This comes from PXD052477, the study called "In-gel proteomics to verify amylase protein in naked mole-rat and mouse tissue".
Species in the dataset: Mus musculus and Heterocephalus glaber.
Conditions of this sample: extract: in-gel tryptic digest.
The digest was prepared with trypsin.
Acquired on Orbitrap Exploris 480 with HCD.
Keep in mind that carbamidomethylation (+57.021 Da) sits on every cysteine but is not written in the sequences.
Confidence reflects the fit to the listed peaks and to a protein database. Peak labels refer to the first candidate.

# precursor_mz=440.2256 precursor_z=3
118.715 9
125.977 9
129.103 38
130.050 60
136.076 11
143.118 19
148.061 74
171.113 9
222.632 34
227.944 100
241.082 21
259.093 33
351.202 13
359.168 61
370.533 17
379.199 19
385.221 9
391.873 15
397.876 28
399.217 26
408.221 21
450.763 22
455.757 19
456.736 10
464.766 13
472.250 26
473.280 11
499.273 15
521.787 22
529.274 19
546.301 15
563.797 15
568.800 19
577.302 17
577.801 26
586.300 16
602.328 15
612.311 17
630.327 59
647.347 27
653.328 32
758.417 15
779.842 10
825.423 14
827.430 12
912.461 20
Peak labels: 148.061 y1, 359.168 b3, 472.250 b4, 529.274 b5, 630.327 b6, 758.417 b7, 408.221 b8++, 464.766 b9++, 521.787 b10++, 130.050 y1-H2O, 259.093 y2-H2O, 612.311 b6-H2O, 399.217 b8-H2O++, 455.757 b9-H2O++, 577.302 b11-H2O++, 577.801 b11-NH3++, 602.328 a6, 143.118 int(IG-CO), 171.113 int(IG), 385.221 int(RDI)
Sequence: SRDIGTKGLNEE, probability 0.99
Elemental formula: C53H91N17O22
Monoisotopic mass: 1317.6525 Da
Intensity explained: 50%
Bond coverage: 9 of 11
From protein: Myosin-6 (LOC101707190, A0AAX6QIE2)
Position in protein: 1355-1366
Measured neutral mass: 1317.655 Da